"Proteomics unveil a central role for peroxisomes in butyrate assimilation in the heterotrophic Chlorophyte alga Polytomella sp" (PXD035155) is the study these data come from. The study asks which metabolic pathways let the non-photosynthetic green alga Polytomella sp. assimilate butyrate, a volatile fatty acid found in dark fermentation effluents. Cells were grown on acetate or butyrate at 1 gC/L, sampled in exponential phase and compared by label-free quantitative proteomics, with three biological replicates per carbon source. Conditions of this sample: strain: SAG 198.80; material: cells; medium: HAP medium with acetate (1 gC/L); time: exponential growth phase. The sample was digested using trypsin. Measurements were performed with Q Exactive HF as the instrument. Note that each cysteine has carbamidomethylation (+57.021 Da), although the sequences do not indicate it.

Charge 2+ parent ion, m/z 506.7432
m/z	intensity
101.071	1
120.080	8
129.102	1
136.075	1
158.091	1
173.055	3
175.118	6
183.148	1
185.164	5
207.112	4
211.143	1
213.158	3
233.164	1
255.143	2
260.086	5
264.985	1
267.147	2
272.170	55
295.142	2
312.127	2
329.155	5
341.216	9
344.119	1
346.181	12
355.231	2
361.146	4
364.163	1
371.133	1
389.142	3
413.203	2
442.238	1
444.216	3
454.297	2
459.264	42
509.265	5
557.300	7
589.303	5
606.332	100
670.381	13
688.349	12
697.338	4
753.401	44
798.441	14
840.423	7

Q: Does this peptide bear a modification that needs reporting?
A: No.

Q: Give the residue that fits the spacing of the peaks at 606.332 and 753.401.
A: A gap of 147.069 fits phenylalanine (F), residue mass 147.068.

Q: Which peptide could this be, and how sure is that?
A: DGSFFINGR
Est. probability: 99%

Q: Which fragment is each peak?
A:
imm(F)	120.080
y1-NH3	158.091
b2	173.055
y1	175.118
b3	260.086
int(FF-CO)	267.147
int(FF)	295.142
y3-NH3	329.155
y3	346.181
b4-H2O	389.142
y4-NH3	442.238
y4	459.264
y5-NH3	589.303
y5	606.332
y6	753.401
y7	840.423
Probably mixed in: VLQLIGDPR, charge 2, m/z 505.80; its peaks: b2 213.158, y2 272.170, b3 341.216, y4 444.216, b4 454.297, y5 557.300, y6 670.381, y7 798.441